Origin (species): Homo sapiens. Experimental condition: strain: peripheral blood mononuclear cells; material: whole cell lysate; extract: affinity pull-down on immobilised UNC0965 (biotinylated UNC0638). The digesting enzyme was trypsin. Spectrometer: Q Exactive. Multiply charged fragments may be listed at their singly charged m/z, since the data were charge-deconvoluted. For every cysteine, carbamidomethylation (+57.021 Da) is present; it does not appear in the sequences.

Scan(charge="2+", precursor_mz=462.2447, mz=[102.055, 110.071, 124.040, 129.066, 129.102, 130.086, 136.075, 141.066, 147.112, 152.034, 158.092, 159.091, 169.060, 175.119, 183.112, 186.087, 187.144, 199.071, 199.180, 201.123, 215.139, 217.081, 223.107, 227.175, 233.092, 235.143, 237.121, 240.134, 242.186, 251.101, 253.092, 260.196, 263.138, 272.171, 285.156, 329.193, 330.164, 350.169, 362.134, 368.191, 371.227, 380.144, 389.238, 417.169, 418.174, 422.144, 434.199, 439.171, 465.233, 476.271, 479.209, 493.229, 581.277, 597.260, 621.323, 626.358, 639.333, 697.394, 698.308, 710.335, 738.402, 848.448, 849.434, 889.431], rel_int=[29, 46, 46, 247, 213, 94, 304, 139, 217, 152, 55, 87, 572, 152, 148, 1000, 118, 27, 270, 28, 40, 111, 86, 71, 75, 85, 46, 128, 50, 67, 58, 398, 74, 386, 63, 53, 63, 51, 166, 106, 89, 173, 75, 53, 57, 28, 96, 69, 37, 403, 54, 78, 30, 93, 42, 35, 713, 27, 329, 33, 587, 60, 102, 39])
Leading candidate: GQVYSELK
ID confidence: 99%
Formula: C41H66N10O14
Error: -1.2 ppm
Cleavages seen: 6 of 7
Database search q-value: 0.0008
Observed mass: 922.475 Da
Fragment matches:
102.055: imm. E
129.102: y1-H2O
130.086: y1-NH3
136.075: imm. Y
147.112: y1
158.092: a2
169.060: b2-NH3
186.087: b2
199.071: int SE-H2O
217.081: int SE
223.107: int YS-CO
233.092: int YS-H2O
235.143: int VY-CO
242.186: y2-H2O
251.101: int YS
260.196: y2
263.138: int VY
285.156: b3
330.164: int SEL
350.169: int VYS
362.134: int YSE-H2O
371.227: y3-H2O
380.144: int YSE
389.238: y3
476.271: y4
479.209: int VYSE
493.229: int YSEL
621.323: y5-H2O
639.333: y5
738.402: y6
848.448: y7-H2O
849.434: y7-NH3